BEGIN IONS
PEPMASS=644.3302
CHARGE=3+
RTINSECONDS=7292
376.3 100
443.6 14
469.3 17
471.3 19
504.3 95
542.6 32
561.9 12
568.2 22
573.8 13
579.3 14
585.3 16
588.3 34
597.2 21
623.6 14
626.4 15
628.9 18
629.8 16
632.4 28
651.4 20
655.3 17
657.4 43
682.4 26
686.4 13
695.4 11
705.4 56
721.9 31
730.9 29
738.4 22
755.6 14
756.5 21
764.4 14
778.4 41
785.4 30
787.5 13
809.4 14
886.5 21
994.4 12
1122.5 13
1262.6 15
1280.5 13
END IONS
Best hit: FGSEFSPELQASFQK(tmt) (99%)
Mods: a TMT 6/10/11-plex tag on K15
Theoretical neutral mass: 1929.9675 Da
Precursor mass error: +0.6 ppm
Share of listed intensity explained: 56%
Bonds covered: 8 of 14
Neutral mass: 1929.969 Da
Order not fixed by the main ion series: F1-F5, P7-L9
Fragment matches: y1 (376.3), y6(2+) (469.3), y2 (504.3), b10(2+) (561.9), b5 (568.2), b11-H2O(2+) (588.3), b11(2+) (597.2), y3 (651.4), b6 (655.3), y10(2+) (682.4), b13-H2O(2+) (705.4), y4 (738.4), b14(2+) (778.4), y5 (809.4), b9 (994.4), b10 (1122.5), b12-H2O (1262.6), b12 (1280.5)

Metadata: Taxon: Homo sapiens. Experimental condition: run type: fraction series; strain: Jurkat; material: cells; health: T-cell acute lymphoblastic leukemia cell line; time: 4 hours; tmt channels: vehicle (DMSO) x3, ALV1 1 µM, ALV2 1 µM; fraction: 6. The peptides result from digestion with trypsin. Spectra were acquired by CID fragmentation; the instrument was Orbitrap Fusion Lumos. Fragment masses are of low resolution, good to about 0.5 m/z.